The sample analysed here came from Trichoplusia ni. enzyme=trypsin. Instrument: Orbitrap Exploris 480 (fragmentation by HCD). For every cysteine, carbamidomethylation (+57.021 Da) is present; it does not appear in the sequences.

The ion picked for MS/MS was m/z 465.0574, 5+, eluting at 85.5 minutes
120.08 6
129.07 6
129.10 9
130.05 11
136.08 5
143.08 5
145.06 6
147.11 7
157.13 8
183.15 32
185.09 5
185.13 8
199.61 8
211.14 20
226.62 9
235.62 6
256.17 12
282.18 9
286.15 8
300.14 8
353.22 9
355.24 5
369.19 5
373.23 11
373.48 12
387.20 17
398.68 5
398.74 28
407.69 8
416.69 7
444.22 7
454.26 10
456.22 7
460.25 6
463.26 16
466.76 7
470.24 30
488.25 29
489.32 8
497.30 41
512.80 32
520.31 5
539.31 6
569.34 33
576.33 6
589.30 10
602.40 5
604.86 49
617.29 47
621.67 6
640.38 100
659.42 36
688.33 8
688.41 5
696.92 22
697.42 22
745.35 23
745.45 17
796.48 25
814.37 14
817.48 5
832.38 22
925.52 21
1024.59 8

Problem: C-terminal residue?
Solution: Lysine (K).

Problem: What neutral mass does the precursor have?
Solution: 2320.251 Da. Working: subtract the proton mass 1.00728 from the m/z, then multiply by 5.

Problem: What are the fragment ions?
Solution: 147.11 = y1 +K, 489.32 = y4 +SRV, 602.40 = y5 +I, 659.42 = y6 +G, 796.48 = y7 +H, 398.74 = y7++, 925.52 = y8 +E, 463.26 = y8++, 1024.59 = y9 +V, 512.80 = y9++, 569.34 = y10++ +L, 604.86 = y11++ +A, 640.38 = y12++ +A, 696.92 = y13++ +L, 745.45 = y14++ +P, 497.30 = y14+++, 817.48 = y16++ +GS, 286.15 = b2 +RE, 387.20 = b3 +T, 488.25 = b4 +T, 617.29 = b5 +E, 688.33 = b6 +A, 745.35 = b7 +G, 832.38 = b8 +S, 416.69 = b8++, 129.10 = y1-H2O, 454.26 = y8-H2O++, 688.41 = y13-NH3++, 369.19 = b3-H2O, 470.24 = b4-H2O, 235.62 = b4-H2O++, 300.14 = b5-H2O++, 814.37 = b8-H2O, 407.69 = b8-H2O++, 456.22 = b9-H2O++, 460.25 = a4, 589.30 = a5, 129.07 = internal AG, 143.08 = internal AA, 145.06 = internal GS, 157.13 = internal LA-CO, 183.15 = internal PL-CO, 185.09 = internal SP, 185.13 = internal LA, 211.14 = internal PL, 256.17 = internal LAA, 282.18 = internal PLA, 353.22 = internal PLAA, 355.24 = internal AALV, 697.42 = y13++ iso1

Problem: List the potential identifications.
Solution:
* RETTEAGSPLAALVEHGISRVK [99%]

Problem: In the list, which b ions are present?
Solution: b2, b3, b4, b5, b6, b7 and b8.